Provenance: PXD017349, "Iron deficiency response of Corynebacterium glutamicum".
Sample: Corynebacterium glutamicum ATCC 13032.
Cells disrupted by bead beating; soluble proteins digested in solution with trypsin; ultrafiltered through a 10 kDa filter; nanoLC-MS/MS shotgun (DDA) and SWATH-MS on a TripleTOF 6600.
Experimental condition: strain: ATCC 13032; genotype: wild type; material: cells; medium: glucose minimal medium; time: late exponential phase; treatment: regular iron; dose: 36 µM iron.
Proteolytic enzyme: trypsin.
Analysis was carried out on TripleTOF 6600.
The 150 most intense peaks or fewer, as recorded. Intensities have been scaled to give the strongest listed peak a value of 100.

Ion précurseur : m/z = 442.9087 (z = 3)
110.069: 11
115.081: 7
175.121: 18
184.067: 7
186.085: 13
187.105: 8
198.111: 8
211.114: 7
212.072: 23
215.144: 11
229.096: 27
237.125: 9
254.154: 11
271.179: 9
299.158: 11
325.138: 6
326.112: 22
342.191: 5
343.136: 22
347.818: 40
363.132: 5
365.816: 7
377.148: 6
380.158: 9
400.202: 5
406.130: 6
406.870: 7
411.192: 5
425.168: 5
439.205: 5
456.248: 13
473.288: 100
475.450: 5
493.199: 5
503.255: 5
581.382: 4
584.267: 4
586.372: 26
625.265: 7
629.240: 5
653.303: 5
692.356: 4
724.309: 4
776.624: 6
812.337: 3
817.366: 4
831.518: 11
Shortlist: {"NNNIADVLGQLR": "probable"}
Elemental formula: C55H95N19O19; Explained intensity: 47%; Bond coverage: 5 of 11; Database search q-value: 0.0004; Source protein: rRNA methylases (Cgl1388, Q8NQN8); Residues: 104-115; Observed mass: 1325.704 Da
Marked peaks:
175.121 y1
473.288 y4
586.372 y5
229.096 b2
343.136 b3
271.179 y2-NH3
212.072 b2-NH3
326.112 b3-NH3
439.205 b4-NH3
625.265 b6-NH3